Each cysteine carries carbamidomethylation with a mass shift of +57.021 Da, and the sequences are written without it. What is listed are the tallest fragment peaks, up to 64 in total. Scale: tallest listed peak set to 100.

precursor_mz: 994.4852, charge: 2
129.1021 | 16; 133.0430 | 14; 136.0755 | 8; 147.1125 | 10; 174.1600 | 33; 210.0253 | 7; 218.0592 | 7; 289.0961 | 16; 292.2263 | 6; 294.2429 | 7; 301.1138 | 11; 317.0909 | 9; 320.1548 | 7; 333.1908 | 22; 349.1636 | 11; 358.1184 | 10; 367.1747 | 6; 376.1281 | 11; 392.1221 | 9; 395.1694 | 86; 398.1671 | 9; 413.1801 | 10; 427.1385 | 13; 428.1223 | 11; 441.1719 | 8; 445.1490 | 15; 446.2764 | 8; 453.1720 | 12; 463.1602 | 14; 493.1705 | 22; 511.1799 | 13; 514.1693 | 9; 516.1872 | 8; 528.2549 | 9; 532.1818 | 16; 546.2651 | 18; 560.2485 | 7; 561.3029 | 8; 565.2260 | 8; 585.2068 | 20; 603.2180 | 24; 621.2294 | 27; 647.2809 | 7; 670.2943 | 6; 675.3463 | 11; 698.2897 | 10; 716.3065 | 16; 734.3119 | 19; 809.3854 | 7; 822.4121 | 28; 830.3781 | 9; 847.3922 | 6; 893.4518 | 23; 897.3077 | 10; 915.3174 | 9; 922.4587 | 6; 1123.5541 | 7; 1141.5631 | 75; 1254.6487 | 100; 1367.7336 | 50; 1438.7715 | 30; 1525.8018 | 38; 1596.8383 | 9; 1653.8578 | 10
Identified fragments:
- 147.11: y1+
- 333.19: y2+
- 446.28: y3+
- 561.30: y4+
- 675.35: y5+
- 822.41: y6+
- 893.45: y7+
- 1141.56: y9+
- 1254.65: y10+
- 1367.73: y11+
- 1438.77: y12+
- 1525.80: y13+
- 1596.84: y14+
- 1653.86: y15+
- 392.12: b4+
- 463.16: b5+
- 621.23: b7+
- 734.31: b8+
- 847.39: b9+
- 129.10: y1-H2O+
- 1123.55: y9-H2O+
- 317.09: b3-H2O+
- 445.15: b5-H2O+
- 532.18: b6-H2O+
- 603.22: b7-H2O+
- 716.31: b8-H2O+
- 218.06: int. CG
- 289.10: int. CGA
- 376.13: int. SCGA
- 133.04: C(cam) immonium
Call: SSCGASAILFTAFNDLWK
Confidence: 99%
Other possibilities: n/a
Precursor mass error: +2.5 ppm; Intensity explained: 60%; Organism: Candida albicans; Precursor neutral mass: 1986.956 Da; Order not fixed by the main ion series: S1-C3, F10-T11

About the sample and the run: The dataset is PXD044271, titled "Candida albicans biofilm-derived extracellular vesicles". The analysed material came from Candida albicans. Proteomic identification of proteins carried by extracellular vesicles isolated from 48-h biofilms of Candida albicans, used to study the vesicles' roles in caspofungin tolerance, biofilm detachment and proteolytic activity. The deposited run covers vesicles from strain SC5314. Recorded for this sample: strain: SC5314; material: biofilm-derived extracellular vesicles; medium: RPMI 1640 with HEPES; time: 48 h biofilm growth. For digestion, trypsin was used. Analysis was carried out on Q Exactive HF.